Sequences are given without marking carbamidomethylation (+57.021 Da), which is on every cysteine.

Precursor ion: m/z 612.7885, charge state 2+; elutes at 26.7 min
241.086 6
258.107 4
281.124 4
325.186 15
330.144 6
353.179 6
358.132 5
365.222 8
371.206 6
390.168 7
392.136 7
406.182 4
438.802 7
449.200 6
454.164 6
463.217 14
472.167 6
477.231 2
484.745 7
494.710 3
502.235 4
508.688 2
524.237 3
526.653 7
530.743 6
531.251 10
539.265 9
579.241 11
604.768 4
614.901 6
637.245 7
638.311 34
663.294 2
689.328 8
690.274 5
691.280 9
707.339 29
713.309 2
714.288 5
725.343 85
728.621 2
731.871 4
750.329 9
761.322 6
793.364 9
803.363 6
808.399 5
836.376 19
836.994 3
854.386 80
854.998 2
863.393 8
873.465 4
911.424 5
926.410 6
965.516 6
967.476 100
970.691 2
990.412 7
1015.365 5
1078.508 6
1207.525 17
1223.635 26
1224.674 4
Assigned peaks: 638.311 [y6] | 725.343 [y7 +S] | 854.386 [y8 +E] | 967.476 [y9 +I] | 258.107 [b2 +EQ] | 463.217 [y4-NH3] | 707.339 [y7-H2O] | 836.376 [y8-H2O] | 1078.508 [y10-NH3] | 539.265 [y10-H2O^2+] | 353.179 [b3-H2O]
Candidates:
#1 EQIESGTDFAK (99%)
Mods: none
Formula: C52H81N13O21
Error: -3.7 ppm
Bonds covered: 4 of 10
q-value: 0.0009
Precursor neutral mass: 1223.562 Da

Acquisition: The digest was prepared with trypsin. Tandem mass spectra were obtained on timsTOF Pro.